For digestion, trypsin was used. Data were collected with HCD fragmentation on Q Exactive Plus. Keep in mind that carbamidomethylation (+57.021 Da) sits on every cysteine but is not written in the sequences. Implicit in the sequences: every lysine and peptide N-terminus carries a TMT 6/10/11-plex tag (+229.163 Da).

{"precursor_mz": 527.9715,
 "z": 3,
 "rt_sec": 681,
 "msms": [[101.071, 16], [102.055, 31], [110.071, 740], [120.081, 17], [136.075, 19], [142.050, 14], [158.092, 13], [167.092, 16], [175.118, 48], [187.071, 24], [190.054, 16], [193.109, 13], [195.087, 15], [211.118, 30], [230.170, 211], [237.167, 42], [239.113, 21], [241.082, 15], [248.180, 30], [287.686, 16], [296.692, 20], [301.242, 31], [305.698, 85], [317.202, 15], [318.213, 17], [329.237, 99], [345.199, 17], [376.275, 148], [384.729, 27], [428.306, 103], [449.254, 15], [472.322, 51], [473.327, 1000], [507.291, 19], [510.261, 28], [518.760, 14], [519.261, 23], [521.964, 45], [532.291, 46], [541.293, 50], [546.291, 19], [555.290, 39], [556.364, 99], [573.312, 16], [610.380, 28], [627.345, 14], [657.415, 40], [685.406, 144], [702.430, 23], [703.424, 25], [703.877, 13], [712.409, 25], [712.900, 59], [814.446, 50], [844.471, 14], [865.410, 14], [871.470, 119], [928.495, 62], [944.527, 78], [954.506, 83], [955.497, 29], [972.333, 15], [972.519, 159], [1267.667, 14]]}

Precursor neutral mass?
Evaluating 3 × (m/z − 1.00728) gives 1580.893 Da.

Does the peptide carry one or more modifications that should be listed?
Yes. Mods: deamidation on Q5.

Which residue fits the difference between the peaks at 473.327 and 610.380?
They sit 137.053 apart, and that matches histidine (H) (residue mass 137.059).

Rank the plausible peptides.
1) VVQEQ[+0.9840]GTHPK (confidence 99%)

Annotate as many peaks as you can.
- y1+, 376.275
- y2+, 473.327
- y2++, 237.167
- y3+, 610.380
- y3++, 305.698
- y5++, 384.729
- y6++, 449.254
- b1+, 329.237
- b2+, 428.306
- b3+, 556.364
- b4+, 685.406
- b5+, 814.446
- b6+, 871.470
- b7+, 972.519
- b8++, 555.290
- b7-H2O+, 954.506
- b7-NH3+, 955.497
- b8-H2O++, 546.291
- a1+, 301.242
- a4+, 657.415
- a7+, 944.527
- parent-H2O+++, 521.964
- int(Q[+0.9840]G), 187.071
- int(TH-CO), 211.118
- int(TH), 239.113
- imm(Q), 101.071
- imm(E), 102.055
- imm(H), 110.071
- intact tag, 230.170

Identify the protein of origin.
Myosin-9 (MYH9, P14105), residues 546 to 555.

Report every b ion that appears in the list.
b1, b2, b3, b4, b5, b6, b7 and b8.

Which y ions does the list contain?
y1, y2, y3, y5 and y6.